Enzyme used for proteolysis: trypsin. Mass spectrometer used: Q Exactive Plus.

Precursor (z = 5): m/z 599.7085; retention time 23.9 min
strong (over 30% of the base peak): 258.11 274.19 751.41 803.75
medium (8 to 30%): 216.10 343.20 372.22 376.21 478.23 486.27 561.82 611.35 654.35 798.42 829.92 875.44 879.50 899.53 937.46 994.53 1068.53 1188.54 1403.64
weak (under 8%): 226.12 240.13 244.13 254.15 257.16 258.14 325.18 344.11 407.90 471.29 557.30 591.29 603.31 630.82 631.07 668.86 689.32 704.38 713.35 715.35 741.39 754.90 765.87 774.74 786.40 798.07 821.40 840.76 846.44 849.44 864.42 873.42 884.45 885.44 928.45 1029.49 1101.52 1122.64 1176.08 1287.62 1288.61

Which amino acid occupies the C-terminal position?
Arginine (R)

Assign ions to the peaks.
y2 at 274.19, y4 at 486.27, y5 at 557.30, y6 at 654.35, y7 at 751.41, y7 2+ at 376.21, y8 at 879.50, y9 at 994.53, y10 2+ at 561.82, y11 2+ at 611.35, y11 3+ at 407.90, y12 2+ at 668.86, y13 2+ at 704.38, y14 2+ at 754.90, y15 2+ at 798.42, y17 2+ at 884.45, y22 3+ at 774.74, y23 3+ at 803.75, y24 3+ at 846.44, y25 3+ at 875.44, b3 at 258.11, y2-NH3 at 257.16, b17-NH3 2+ at 821.40, int SQ at 216.10, int PAA at 240.13, int KD at 244.13, int GIS at 258.14, int DVK at 343.20, int KDK at 372.22, int VKDK at 471.29, int PPAPD at 478.23

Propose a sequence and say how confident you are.
AEGISQSTERPAATSTADVKDKPPAPDVR
Reliability: firm

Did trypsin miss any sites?
Number missed: 1, directly after K20.

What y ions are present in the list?
y2, y4, y5, y6, y7, y8, y9, y10, y11, y12, y13, y14, y15, y17, y22, y23, y24 and y25.

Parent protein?
Heat shock protein 90 (PTTT1_LOCUS43166, A0A8J9X8K3), residues 52 to 80.

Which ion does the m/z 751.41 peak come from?
m/z 751.41 represents y7, namely the last 7 residues (PPAPDVR), charge 1+.